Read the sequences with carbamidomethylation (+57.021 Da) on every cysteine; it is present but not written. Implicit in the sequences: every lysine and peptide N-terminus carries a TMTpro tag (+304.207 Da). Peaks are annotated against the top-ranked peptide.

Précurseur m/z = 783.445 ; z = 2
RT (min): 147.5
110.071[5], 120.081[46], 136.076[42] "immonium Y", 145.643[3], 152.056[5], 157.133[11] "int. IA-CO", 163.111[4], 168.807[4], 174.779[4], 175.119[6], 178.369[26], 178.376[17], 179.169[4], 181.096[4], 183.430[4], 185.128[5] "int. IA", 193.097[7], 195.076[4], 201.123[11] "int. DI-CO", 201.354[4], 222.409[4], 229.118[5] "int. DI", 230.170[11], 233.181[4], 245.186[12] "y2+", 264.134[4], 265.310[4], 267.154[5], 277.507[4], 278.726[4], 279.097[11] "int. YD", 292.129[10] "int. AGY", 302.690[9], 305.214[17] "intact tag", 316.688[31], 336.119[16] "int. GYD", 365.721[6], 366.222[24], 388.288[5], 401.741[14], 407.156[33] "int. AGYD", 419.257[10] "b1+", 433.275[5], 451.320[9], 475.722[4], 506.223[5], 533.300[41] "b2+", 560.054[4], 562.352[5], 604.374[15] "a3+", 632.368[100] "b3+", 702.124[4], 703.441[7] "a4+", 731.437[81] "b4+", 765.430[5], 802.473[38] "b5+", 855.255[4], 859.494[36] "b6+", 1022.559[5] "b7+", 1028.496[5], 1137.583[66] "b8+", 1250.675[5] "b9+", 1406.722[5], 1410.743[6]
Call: NNVVAGYDIALL
ID confidence: confident
Other possibilities: nothing close
Mods: only the fixed ones; Formula: C65[13C]7H117N15[15N]2O21; Calculated monoisotopic mass: 1564.8785 Da; Backbone bonds with an ion: 10 of 11; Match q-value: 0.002; From protein: Chymotrypsin-like elastase family member 1 (Cela1, Q91X79); Organism: Mus musculus; Measured neutral mass: 1564.875 Da; Termini: one end was not made by the enzyme; Order taken from the database: none

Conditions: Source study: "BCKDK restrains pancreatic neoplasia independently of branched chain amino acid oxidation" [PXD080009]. Sample origin: Mus musculus. Pancreas ground under liquid nitrogen, lysed with SDC, S-trap tryptic digestion, TMTpro 16-plex labelling, Fe-NTA phosphopeptide enrichment, nanoLC Orbitrap Fusion Lumos with FAIMS, DDA hrMS2. Experimental condition: material: pancreas tissue; extract: phosphopeptide enrichment (Fe-NTA). The peptides result from digestion with trypsin. Acquisition details: instrument Orbitrap Fusion Lumos, fragmentation HCD.